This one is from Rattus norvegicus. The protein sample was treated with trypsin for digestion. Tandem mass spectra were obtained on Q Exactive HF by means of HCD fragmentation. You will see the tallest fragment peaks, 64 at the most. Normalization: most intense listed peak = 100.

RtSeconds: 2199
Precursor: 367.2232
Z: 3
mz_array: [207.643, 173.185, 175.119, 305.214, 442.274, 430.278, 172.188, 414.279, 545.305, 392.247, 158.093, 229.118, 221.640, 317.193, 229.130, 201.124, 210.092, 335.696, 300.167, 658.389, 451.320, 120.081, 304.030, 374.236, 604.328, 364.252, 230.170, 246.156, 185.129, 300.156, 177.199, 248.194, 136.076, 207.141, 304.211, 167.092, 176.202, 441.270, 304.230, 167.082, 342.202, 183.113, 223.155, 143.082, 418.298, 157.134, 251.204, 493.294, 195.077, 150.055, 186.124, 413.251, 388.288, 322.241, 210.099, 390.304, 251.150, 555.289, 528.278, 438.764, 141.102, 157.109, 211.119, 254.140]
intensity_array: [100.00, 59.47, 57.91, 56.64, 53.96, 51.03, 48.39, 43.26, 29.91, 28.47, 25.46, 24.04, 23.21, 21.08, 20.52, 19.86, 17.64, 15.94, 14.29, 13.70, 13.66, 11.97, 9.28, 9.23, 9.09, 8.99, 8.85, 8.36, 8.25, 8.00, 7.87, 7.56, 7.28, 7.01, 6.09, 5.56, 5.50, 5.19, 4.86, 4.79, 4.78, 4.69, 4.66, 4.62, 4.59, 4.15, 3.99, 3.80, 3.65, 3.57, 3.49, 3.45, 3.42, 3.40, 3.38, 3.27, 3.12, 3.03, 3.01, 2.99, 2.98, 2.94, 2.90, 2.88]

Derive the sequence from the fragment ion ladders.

Charge 3+ and m/z 367.2232 put the neutral mass of the precursor at 1098.648 Da.

Here is the y series, read from the C-terminus and starting from water plus a proton (19.018):
y1 175.119: +156.101 = R
y2 246.156: +71.037 = A
y3 317.193: +71.037 = A
y4 430.278: +113.085 = L/I
y5 545.305: +115.027 = D
y6 658.389: +113.084 = L/I
Whole peptide (MH+) minus the last y ion: 441.27 = H with the terminal +304.21

Sequence matched: [TMTpro]-HLDLAAR (theoretical mass 1098.647 Da). The ladders do not distinguish L from I.

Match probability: 99%
Interpreted peaks:
| m/z | ion |
|---|---|
| 157.109 | y1-H2O |
| 158.093 | y1-NH3 |
| 175.119 | y1 |
| 221.640 | b1^2 |
| 229.130 | y2-NH3 |
| 246.156 | y2 |
| 300.156 | DLA internal |
| 300.167 | y3-NH3 |
| 305.214 | intact tag |
| 317.193 | y3 |
| 335.696 | b3^2 |
| 342.202 | LDL internal |
| 413.251 | y4-NH3 |
| 414.279 | a1 |
| 430.278 | y4 |
| 442.274 | b1 |
| 528.278 | y5-NH3 |
| 545.305 | y5 |
| 658.389 | y6 |